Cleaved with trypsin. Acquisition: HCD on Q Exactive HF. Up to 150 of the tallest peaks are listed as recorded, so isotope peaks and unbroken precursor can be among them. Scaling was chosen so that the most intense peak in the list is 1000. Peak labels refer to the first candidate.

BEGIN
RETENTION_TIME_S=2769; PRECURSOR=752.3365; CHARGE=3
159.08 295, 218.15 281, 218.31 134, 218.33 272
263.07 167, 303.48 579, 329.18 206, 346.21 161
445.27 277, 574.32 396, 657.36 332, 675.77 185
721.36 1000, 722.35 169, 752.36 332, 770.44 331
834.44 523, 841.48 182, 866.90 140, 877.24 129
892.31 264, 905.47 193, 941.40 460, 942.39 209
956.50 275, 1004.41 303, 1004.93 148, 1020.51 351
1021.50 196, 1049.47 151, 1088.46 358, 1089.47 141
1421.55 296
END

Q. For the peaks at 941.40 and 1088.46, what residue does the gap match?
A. The interval measures 147.06 and matches phenylalanine (F), residue mass 147.07.

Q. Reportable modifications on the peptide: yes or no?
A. Yes. Reportable: oxidation on M11 and oxidation on M15.

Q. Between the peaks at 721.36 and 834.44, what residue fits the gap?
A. Delta = 113.08; match: leucine or isoleucine (L/I) (residue mass 113.08).

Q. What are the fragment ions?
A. 159.08 is b2+; 218.15 is y2+; 263.07 is internal-M[Oxidation]D; 329.18 is y3-NH3+; 346.21 is y3+; 445.27 is y4+; 574.32 is y5+; 657.36 is y6-CH4SO+; 675.77 is b12++; 721.36 is y6+; 722.35 is y6+ isotope; 770.44 is y7-CH4SO+; 834.44 is y7+; 841.48 is y8-CH4SO+; 905.47 is y8+; 941.40 is b9+; 956.50 is y9-CH4SO+; 1020.51 is y9+; 1088.46 is b10+; 1089.47 is b10+ isotope; 1421.55 is b13+

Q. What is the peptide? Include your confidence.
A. SANSVTHEDFM[Oxidation]DAIM[Oxidation]EVQAK [almost certain, 99%]

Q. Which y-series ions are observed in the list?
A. y2, y3, y4, y5, y6, y7, y8 and y9.

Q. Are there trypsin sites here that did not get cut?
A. Count: 0.